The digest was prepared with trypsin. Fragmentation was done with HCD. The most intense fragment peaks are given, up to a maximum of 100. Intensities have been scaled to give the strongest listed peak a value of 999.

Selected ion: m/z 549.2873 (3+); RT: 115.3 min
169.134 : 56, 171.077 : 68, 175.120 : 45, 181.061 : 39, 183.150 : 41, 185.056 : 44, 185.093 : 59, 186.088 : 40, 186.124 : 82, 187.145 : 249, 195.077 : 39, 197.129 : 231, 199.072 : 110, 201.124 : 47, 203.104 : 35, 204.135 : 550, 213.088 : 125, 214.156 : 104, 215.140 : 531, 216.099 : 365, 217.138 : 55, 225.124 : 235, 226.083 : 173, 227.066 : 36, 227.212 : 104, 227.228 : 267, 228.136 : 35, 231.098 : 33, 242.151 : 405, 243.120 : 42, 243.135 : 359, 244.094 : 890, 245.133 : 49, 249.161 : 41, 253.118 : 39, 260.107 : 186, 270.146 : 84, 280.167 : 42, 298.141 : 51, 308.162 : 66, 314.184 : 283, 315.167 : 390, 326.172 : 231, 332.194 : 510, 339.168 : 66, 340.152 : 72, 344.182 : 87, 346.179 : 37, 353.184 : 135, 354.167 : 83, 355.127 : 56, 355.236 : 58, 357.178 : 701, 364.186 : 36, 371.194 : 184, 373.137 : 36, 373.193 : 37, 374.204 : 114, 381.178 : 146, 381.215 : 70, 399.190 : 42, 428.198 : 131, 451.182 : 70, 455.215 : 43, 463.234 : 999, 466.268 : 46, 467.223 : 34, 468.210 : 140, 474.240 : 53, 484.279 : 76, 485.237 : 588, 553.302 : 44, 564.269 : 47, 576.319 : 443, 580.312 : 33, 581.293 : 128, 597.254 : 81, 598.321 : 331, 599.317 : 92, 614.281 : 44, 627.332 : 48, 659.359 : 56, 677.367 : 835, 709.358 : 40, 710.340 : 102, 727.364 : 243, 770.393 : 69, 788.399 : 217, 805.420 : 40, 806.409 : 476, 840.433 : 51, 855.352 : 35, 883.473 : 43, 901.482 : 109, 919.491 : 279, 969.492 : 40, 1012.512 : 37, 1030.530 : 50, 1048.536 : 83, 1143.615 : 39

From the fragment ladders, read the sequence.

The precursor ion (m/z 549.2873, charge 3+) has a neutral mass of 1644.840 Da.

y ions: C-terminus first, starting mass water plus a proton (19.018):
y2 204.135: +185.117 = tentatively G + K, order unknown
y3 332.194: +128.059 = Q
y4 463.234: +131.040 = M
y5 576.319: +113.085 = L/I
y6 677.367: +101.048 = T
y7 806.409: +129.042 = a gap consistent with E
y8 919.491: +113.082 = L/I
y9 1048.536: +129.045 = E
How far from the last y ion to MH+? 597.31 = an unread stretch

From a start of one proton (1.007), the b ions read from the N-terminal end:
b2 244.094: +243.087 = tentatively D + Q, or E + N, or G + W, order unknown
b3 357.178: +113.084 = L/I
b4 485.237: +128.059 = Q
b5 598.321: +113.084 = L/I
b6 727.364: +129.043 = E
b8 969.492: +242.128 = tentatively E + L/I, or K + N, order unknown

From these steps alone: <gap 243.087>LQLEL<gap 129.042>TLMQ<gap 185.117>. Any L could be I.

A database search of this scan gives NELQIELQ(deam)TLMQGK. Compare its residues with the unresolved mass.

Gap 243.087 -> NE (243.086)
Gap 129.042 -> Q(deam) (129.043)
Gap 185.117 -> GK (185.116)
The whole peptide comes to 1644.839 Da, against 1644.840 measured.

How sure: 0.99
Explained peaks:
186.088	QG internal
186.124	y2-18
187.145	TL-28 internal
197.129	TL-18 internal
203.104	Q(deam)T-28 internal
204.135	y2
213.088	Q(deam)T-18 internal
214.156	LQ-28 internal
215.140	TL internal
216.099	a2
217.138	LM-28 internal
225.124	EL-18 internal
226.083	b2-18
227.066	b2-17
231.098	Q(deam)T internal
242.151	LQ internal
243.135	EL internal
244.094	b2
245.133	LM internal
260.107	MQ internal
314.184	y3-18
315.167	y3-17
326.172	LQ(deam)T-18 internal
332.194	y3
339.168	b3-18
340.152	b3-17
344.182	LQ(deam)T internal
346.179	TLM internal
353.184	ELQ-18 internal
355.236	LQI internal
357.178	b3
371.194	ELQ internal
373.193	LMQ internal
463.234	y4
467.223	b4-18
468.210	b4-17
474.240	TLMQ internal
484.279	ELQI internal
485.237	b4
576.319	y5
580.312	b5-18
581.293	b5-17
598.321	b5
659.359	y6-18
677.367	y6
709.358	b6-18
710.340	b6-17
727.364	b6
788.399	y7-18
806.409	y7
901.482	y8-18
919.491	y8
969.492	b8
1030.530	y9-18
1048.536	y9
1143.615	y10-18